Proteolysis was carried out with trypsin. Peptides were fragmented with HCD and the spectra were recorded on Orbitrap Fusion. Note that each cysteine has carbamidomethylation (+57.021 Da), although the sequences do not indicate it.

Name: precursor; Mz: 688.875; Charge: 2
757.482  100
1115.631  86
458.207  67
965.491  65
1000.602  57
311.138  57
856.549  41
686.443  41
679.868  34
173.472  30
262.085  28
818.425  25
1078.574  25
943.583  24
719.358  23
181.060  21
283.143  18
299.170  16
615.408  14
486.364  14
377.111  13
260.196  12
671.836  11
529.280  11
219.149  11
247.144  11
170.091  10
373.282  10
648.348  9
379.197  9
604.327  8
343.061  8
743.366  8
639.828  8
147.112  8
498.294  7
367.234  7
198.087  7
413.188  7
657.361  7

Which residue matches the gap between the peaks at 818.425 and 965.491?
The gap equals 147.066 and corresponds to phenylalanine (F), which has a residue mass of 147.068.

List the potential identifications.
QGLIFVDQDITK
Confidence in the match: 0.99
Could also be: nothing close

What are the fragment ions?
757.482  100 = ?
1115.631  86 = ?
458.207  67 = ?
965.491  65 = y8
1000.602  57 = ?
311.138  57 = ?
856.549  41 = ?
686.443  41 = ?
679.868  34 = precursor-18(2+)
173.472  30 = ?
262.085  28 = ?
818.425  25 = y7
1078.574  25 = y9
943.583  24 = ?
719.358  23 = y6
181.060  21 = ?
283.143  18 = ?
299.170  16 = b3
615.408  14 = ?
486.364  14 = ?
377.111  13 = ?
260.196  12 = ?
671.836  11 = ?
529.280  11 = ?
219.149  11 = ?
247.144  11 = ?
170.091  10 = ?
373.282  10 = ?
648.348  9 = ?
379.197  9 = ?
604.327  8 = y5
343.061  8 = ?
743.366  8 = ?
639.828  8 = ?
147.112  8 = y1
498.294  7 = ?
367.234  7 = ?
198.087  7 = ?
413.188  7 = ?
657.361  7 = ?
Likely also present: NM[+15.9949]DGSVAAELLLK [z=2] - y2 260.20, b2 262.09, y3 373.28, b3 377.11, y4 486.36, y5 615.41, y6 686.44, y7 757.48, y8 856.55, y9 943.58, y10 1000.60, y11 1115.63